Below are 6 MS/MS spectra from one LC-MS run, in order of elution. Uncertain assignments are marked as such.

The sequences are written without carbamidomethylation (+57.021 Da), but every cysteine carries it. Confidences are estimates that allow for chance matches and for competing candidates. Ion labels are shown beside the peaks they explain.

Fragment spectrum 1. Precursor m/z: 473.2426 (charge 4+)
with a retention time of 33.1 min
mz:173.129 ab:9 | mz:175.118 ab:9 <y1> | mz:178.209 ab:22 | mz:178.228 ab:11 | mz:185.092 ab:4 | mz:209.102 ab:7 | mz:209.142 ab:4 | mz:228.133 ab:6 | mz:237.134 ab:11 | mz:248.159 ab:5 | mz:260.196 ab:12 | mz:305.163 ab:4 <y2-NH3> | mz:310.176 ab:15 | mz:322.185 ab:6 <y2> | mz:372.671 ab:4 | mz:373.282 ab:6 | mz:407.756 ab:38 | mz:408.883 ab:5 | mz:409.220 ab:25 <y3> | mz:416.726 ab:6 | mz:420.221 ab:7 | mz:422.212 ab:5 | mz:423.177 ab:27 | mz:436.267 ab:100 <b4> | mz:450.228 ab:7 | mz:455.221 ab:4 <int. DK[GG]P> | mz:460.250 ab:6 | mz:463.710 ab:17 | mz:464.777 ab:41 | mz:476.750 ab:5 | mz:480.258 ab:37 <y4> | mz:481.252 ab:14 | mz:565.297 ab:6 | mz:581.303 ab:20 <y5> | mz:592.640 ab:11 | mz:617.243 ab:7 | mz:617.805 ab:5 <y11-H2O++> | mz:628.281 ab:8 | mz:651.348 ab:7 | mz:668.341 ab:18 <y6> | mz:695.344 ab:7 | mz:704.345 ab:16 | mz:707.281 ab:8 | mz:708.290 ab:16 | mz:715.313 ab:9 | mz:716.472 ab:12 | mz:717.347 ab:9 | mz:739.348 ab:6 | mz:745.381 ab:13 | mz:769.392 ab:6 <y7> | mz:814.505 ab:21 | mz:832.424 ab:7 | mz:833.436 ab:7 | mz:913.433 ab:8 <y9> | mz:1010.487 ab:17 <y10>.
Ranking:
1. KVAHSDK[GG]PGSTSTASFR	0.65
2. K[GG]VAHSDKPGSTSTASFR	0.35
The doubt is over which residue is modified.
Taxon: Homo sapiens

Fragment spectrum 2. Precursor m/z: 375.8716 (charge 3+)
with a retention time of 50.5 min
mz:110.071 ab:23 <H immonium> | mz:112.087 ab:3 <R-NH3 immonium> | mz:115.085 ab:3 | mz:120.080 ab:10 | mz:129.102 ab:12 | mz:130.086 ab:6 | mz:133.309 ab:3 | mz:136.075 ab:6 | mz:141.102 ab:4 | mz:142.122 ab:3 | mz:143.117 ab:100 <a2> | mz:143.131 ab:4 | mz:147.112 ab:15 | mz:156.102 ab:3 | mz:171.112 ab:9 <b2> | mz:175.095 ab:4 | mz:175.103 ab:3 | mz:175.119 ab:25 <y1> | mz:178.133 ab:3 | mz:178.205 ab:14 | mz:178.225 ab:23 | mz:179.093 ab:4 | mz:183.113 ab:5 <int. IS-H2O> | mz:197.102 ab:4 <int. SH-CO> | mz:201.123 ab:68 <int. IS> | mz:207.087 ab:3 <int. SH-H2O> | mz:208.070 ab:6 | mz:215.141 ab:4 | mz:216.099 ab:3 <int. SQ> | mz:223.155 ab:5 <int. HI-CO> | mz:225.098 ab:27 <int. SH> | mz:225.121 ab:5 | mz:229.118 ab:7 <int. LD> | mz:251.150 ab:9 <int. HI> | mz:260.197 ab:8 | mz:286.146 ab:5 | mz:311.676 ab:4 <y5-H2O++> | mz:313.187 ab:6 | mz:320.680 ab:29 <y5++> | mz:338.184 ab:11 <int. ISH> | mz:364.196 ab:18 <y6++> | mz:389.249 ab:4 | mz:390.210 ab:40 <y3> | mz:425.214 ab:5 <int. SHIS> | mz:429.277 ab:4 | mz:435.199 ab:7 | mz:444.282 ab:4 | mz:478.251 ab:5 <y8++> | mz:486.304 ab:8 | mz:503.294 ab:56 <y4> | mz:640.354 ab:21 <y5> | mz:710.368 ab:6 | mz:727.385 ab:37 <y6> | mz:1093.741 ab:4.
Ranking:
1. GLDISHISQR	0.99
Monoisotopic mass: 1124.5938 Da; Precursor mass error: -0.8 ppm; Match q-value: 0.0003; Taxon: Homo sapiens

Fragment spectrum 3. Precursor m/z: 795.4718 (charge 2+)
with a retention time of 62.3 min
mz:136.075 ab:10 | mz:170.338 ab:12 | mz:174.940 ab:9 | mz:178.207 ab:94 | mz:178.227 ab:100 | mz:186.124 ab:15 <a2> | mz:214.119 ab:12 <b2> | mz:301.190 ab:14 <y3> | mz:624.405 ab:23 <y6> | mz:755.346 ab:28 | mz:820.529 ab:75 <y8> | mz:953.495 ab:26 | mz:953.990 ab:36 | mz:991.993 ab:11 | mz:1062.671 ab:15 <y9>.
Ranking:
1. NVSNLK[GG]PVPLIGPK	0.90
Monoisotopic mass: 1588.9301 Da; Precursor mass error: -0.6 ppm; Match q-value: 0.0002; Taxon: Homo sapiens

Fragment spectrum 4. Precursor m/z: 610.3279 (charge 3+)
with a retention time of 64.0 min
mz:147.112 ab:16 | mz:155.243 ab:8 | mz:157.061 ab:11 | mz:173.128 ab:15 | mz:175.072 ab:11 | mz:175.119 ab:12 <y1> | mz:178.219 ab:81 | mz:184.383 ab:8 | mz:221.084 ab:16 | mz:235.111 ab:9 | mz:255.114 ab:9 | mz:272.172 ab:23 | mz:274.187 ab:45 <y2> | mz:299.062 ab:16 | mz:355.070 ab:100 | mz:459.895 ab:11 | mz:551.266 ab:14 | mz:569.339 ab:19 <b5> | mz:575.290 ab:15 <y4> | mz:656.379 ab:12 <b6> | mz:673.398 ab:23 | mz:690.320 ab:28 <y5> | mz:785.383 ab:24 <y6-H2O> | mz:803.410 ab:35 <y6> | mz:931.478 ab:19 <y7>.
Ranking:
1. RLEGLSK[GG]QLDWDVR	0.99
Monoisotopic mass: 1827.9591 Da; Precursor mass error: +1.5 ppm; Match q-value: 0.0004; Taxon: Homo sapiens

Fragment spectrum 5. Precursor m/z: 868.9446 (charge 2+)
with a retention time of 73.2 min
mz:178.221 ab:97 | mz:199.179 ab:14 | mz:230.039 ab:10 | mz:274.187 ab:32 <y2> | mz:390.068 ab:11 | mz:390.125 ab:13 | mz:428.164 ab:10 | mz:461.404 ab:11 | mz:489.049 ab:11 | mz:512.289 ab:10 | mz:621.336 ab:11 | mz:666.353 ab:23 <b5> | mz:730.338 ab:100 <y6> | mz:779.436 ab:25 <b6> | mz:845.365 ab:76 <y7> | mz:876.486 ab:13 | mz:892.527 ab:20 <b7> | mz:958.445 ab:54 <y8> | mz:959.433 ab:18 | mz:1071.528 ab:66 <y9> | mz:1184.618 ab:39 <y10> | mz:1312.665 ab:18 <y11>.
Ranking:
1. [Gln->pyro-Glu]-QAK[GG]QLLIDPEDDVR	0.99
Monoisotopic mass: 1735.8741 Da; Precursor mass error: +0.3 ppm; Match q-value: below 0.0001; Taxon: Homo sapiens

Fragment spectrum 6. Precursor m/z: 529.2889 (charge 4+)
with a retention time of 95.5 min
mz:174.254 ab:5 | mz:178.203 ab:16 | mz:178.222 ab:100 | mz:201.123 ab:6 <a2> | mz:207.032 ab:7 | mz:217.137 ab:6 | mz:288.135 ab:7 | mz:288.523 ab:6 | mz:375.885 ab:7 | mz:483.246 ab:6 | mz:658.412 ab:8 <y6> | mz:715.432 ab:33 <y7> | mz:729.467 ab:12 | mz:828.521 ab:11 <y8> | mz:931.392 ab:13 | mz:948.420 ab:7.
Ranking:
1. IDYCHLIEK[GG]LGGLVIEK	0.60
2. something else	0.40

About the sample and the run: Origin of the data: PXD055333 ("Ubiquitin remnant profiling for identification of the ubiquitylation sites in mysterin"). Sample organism: Homo sapiens. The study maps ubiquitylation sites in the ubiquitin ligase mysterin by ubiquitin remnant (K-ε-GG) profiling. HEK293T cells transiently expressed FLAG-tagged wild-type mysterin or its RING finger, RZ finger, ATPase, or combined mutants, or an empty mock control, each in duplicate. HEK293T lysates trypsin-digested; K-ε-GG ubiquitin remnant peptides enriched (PTMScan kit); EASY-nLC 1200 C18 120-min gradient; Orbitrap Fusion Lumos DDA, HCD 30%. Enzyme used for proteolysis: trypsin. Mass spectrometer Orbitrap Fusion Lumos, fragmentation HCD.